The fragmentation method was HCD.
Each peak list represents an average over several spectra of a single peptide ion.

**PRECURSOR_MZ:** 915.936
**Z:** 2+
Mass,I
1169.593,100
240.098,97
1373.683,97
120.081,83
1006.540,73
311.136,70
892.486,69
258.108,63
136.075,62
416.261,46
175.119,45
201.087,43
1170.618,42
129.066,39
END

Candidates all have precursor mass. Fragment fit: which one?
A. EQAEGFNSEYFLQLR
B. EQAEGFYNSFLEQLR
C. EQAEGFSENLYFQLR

Answer: B
Compare the matched b and y ions: 5 for A, 7 for B and 5 for C.

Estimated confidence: very strong, 99%
What each peak is: 175.119 y1, 416.261 y3, 892.486 y7, 1006.540 y8, 1169.593 y9, 1373.683 y11, 258.108 b2, 240.098 b2-H2O, 311.136 b3-H2O, 201.087 int. AE, 120.081 imm F, 136.075 imm Y